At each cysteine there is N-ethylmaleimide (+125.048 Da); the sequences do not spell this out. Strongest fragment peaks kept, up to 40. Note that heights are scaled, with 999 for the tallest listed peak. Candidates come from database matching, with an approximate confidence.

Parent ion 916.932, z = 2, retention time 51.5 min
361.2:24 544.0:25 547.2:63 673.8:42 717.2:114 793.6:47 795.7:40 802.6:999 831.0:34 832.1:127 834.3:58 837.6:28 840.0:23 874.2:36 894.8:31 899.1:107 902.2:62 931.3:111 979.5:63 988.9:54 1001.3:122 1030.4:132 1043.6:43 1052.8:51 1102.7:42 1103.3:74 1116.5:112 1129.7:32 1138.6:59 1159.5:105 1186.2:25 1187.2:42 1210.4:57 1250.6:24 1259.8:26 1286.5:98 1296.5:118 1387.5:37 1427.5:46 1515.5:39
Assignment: GNAYMHEVVDAVTQGNK
ID confidence: 0.99
Alternatives: none
Modified residues: none
Cleavages seen: 12 of 16
Precursor neutral mass: 1831.849 Da
Order not fixed by the main ion series: G1-A3, G15-K17
Annotation: 1030.4 = y10, 832.1 = y8, 1001.3 = b9, 1296.5 = y12, 717.2 = y7, 1116.5 = b10, 931.3 = y9, 1159.5 = y11, 1286.5 = b12, 547.2 = y5, 902.2 = b8, 1427.5 = y13, 1187.2 = b11, 795.7 = y14(2+), 1515.5 = b14, 1387.5 = b13, 874.2 = a8

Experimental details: For digestion, trypsin was used. Acquired on Orbitrap Fusion Lumos with CID. Low-resolution MS/MS; allow 0.5 m/z on fragment masses.